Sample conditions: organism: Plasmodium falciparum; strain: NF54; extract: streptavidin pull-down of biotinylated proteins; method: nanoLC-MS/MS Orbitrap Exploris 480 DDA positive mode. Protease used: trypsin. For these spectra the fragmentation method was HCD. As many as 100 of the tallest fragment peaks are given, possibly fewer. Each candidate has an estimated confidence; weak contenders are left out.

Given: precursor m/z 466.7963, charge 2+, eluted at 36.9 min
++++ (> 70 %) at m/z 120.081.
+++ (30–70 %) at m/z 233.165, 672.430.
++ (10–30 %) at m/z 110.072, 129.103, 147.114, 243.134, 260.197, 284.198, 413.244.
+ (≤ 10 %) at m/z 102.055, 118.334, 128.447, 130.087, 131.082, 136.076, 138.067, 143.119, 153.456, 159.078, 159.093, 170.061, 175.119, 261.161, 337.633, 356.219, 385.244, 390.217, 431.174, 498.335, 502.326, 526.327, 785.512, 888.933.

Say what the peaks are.
immonium E	102.055
immonium F	120.081
y1-H2O	129.103
y1-NH3	130.087
y1	147.114
a2	233.165
internal LE	243.134
y2	260.197
b2	261.161
internal IGL	284.198
internal LLE	356.219
y4	502.326
y6	672.430
y7	785.512

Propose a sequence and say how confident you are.
FIGLLEIK
Est. probability: 98%

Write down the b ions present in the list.
b2.